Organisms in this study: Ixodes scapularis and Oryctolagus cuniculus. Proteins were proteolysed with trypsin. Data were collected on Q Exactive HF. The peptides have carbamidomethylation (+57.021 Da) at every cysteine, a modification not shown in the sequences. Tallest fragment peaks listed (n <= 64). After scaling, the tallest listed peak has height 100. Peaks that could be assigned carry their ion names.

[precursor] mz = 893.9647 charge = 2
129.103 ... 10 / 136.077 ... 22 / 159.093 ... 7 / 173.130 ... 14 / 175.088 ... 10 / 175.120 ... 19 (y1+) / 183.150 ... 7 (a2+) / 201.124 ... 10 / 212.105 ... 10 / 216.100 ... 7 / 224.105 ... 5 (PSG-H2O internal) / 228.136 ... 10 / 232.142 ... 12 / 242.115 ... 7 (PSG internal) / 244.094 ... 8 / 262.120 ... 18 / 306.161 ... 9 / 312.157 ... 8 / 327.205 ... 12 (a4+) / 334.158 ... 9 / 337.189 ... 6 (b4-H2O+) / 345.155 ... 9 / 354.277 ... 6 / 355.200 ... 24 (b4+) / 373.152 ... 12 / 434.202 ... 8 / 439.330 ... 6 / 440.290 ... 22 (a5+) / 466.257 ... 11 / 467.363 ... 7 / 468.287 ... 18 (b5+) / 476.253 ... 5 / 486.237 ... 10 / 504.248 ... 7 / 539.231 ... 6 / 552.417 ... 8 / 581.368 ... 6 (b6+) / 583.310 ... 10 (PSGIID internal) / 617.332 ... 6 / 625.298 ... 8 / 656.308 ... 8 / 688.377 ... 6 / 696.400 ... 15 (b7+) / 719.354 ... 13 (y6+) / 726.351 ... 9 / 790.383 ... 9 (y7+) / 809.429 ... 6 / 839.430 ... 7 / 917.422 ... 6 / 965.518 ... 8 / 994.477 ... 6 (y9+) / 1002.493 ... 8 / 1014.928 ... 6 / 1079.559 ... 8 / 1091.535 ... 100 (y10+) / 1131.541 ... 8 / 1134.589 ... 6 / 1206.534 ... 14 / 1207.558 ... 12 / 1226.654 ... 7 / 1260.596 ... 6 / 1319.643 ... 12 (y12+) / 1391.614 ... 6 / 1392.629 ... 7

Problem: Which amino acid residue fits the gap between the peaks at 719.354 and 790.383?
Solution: For a gap of 71.029, the match is alanine (A), with residue mass 71.037.

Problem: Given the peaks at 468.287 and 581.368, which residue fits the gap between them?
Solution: The peaks are 113.081 apart, matching leucine or isoleucine (L/I) with residue mass 113.084.

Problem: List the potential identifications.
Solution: LPSGIIDPGFAPNAFDR
Probability correct: 0.99

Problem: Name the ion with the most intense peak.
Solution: mz=1091.535; ion=y10+; description=the last 10 residues (PGFAPNAFDR), charge 1+